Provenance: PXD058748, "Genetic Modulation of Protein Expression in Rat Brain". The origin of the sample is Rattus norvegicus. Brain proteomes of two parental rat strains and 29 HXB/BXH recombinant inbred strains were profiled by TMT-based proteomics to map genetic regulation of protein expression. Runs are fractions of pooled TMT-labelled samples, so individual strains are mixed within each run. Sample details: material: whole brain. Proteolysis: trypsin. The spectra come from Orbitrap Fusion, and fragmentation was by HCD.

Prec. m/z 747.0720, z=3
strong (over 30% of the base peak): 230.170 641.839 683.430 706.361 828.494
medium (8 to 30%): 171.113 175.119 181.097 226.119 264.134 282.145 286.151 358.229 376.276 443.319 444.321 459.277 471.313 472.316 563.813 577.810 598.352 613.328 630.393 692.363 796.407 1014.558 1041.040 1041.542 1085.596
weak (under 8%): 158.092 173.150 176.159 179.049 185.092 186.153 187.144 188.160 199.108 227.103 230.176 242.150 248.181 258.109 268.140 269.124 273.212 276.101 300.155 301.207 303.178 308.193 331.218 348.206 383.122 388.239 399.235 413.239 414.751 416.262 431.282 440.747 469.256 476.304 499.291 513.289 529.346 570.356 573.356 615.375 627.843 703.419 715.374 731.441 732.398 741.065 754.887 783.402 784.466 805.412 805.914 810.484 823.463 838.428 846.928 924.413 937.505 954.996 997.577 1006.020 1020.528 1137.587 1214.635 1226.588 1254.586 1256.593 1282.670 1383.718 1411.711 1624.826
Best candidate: [+229.1629]-TGARPQGGAEAGEPTTLLQR
Chance of being right: 99%
Not ruled out: none found
PTMs: a TMT 6/10/11-plex tag on the N-terminus | Molecular formula: C91[13C]4H160N29[15N]O32 | Theoretical neutral mass: 2238.1919 Da | Precursor error: +1.0 ppm | Bonds covered: 15 of 19 | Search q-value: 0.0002 | Protein match: Regulatory factor X5 (Rfx5, A0ABK0L0N8) | Residues: 48-67 | Organism: Rattus norvegicus | Stretches of unproven order: P5-A9
Annotation: 158.092 y1-17 | 171.113 int PT-28 | 175.119 y1 | 181.097 int PT-18 | 199.108 int PT | 226.119 int PQ | 227.103 int EP | 230.170 cleaved tag | 242.150 int LQ | 258.109 int GAE | 282.145 int PTT-18 | 286.151 y2-17 | 300.155 int PTT | 303.178 y2 | 308.193 b4^2 | 331.218 b1 | 348.206 b5-17^2 | 388.239 b2 | 399.235 y3-17 | 413.239 int PTTL | 414.751 y7^2 | 416.262 y3 | 431.282 a3 | 440.747 b7-17^2 | 459.277 b3 | 469.256 b8-17^2 | 513.289 b9^2 | 529.346 y4 | 577.810 b10^2 | 598.352 b4-17 | 613.328 b11^2 | 615.375 b4 | 630.393 y5 | 641.839 b12^2 | 706.361 b13^2 | 731.441 y6 | 741.065 prec-18^3 | 754.887 b14^2 | 796.407 b15-18^2 | 805.412 b15^2 | 805.914 b15^2 13C | 810.484 y7-18 | 823.463 b6-17 | 828.494 y7 | 846.928 b16-18^2 | 937.505 b8-17 | 954.996 y19^2 | 1014.558 y9 | 1085.596 y10 | 1137.587 b10-17 | 1214.635 y11 | 1282.670 b12 | 1383.718 a13 | 1411.711 b13 | 1624.826 y16